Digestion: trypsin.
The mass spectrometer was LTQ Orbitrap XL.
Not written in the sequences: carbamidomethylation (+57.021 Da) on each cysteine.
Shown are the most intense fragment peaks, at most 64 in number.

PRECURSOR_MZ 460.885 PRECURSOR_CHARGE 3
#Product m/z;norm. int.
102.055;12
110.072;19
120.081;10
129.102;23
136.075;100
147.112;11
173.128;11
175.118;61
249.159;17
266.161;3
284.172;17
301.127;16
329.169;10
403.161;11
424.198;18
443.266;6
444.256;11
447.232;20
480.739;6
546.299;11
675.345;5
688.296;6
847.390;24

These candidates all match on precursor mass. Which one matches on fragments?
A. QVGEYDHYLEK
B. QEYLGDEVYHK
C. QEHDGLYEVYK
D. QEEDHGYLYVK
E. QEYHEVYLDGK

Candidate B. The b and y ions that match come to 1 for A, 8 for B, 1 for C, 1 for D and 2 for E.

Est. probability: 99%
Ions assigned: immonium E 102.055, immonium H 110.072, y1-H2O 129.102, immonium Y 136.075, y1 147.112, y2-H2O 266.161, y2 284.172, internal-YH 301.127, y5-H2O++ 329.169, b3-H2O 403.161, y7++ 424.198, y3 447.232, y8++ 480.739, y4 546.299, y5 675.345, b6-H2O 688.296, y7 847.390